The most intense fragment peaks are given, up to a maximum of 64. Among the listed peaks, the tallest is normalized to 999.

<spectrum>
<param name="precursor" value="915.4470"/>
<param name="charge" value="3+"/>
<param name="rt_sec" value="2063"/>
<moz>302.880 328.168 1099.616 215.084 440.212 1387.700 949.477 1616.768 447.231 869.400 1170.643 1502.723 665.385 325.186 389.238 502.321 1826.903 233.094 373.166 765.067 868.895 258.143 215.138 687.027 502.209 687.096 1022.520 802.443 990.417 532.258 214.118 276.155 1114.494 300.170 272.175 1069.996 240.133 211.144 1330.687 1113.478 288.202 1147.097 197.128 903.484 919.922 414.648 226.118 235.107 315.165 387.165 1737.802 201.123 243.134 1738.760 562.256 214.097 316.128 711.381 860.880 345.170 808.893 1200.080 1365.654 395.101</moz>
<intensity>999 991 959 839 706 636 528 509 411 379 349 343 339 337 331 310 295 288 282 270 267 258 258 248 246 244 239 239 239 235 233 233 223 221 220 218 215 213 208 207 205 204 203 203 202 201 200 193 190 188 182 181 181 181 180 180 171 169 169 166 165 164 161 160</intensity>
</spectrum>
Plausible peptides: {"MTLWWEAPLNDGC[Carbamidomethyl]APVTHYIIEK": 0.99}
Modified residues: carbamidomethylation on C13 | Chemical formula: C126H186N30O35S2 | Bonds covered: 17 of 22 | Protein: Titin (Ttn, A2ASS6) | Measured neutral mass: 2743.319 Da | Order not shown by the fragments: M1-T2, W5-E6, P8-L9, P15-V16, E22-K23
Fragment matches:
197.128 int(PV)
201.123 int(VT)
211.144 int(PL)
215.084 b2-H2O
215.138 int(TL)
233.094 b2
243.134 int(IE)
258.143 y2-H2O
272.175 int(LW-CO)
276.155 y2
300.170 int(LW)
316.128 int(WE)
325.186 int(PLN)
328.168 b3-H2O
345.170 int(WW-CO)
373.166 int(WW)
387.165 int(WEA)
389.238 y3
440.212 int(PLND)
502.209 int(WWE)
502.321 y4
532.258 b4
665.385 y5
711.381 int(PVTHYI)
802.443 y6
808.893 y14 2+
903.484 y7
949.477 y17 2+
1099.616 y9
1113.478 b19-NH3 2+
1170.643 y10
1200.080 y20 2+
1330.687 y11
1387.700 y12
1502.723 y13
1616.768 y14
1826.903 y16

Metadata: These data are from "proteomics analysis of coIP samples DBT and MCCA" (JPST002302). Sample source (organism): Mus musculus. Experimental condition: treatment: anti-MCCA antibody pull-down. The sample was digested using trypsin. Instrument used: Q Exactive. Fragmentation used: HCD.